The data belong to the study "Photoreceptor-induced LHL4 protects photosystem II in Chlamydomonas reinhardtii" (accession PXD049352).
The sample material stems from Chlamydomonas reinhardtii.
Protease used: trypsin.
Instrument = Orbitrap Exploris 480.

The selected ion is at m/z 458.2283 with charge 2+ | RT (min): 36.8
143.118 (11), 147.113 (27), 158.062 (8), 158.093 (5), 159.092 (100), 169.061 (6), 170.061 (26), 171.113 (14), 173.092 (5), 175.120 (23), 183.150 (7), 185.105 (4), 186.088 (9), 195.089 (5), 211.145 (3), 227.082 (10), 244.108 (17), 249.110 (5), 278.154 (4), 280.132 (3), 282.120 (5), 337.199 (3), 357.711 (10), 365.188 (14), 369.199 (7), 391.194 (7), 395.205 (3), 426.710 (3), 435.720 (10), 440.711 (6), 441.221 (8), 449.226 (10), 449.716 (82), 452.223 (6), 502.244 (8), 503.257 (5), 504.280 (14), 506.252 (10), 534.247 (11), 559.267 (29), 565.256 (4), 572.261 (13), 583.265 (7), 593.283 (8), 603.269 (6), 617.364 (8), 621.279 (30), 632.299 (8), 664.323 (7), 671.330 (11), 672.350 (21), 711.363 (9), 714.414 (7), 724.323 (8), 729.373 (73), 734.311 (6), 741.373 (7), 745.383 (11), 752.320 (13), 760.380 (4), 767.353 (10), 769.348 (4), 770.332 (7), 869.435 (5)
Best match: WGIGHSMK, probability 99%
Modified residues: none | Formula: C41H62N12O10S | Theoretical neutral mass: 914.4433 Da | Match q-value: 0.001 | From protein: Photosystem I P700 chlorophyll a apoprotein A1 (psaA, P12154) | Organism: Chlamydomonas reinhardtii | Precursor neutral mass: 914.442 Da | Specificity: one end was not made by the enzyme | Stretches of unproven order: none
Fragment assignments: 147.11 y1, 278.15 y2, 365.19 y3, 502.24 y4, 559.27 y5, 672.35 y6, 729.37 y7, 244.11 b2, 769.35 b7, 711.36 y7-H2O, 449.23 prec-H2O(2+), 449.72 prec-NH3(2+), 143.12 GI-CO internal, 171.11 GI internal, 195.09 GH internal, 282.12 GHS internal, 395.21 IGHS internal, 159.09 Imm-W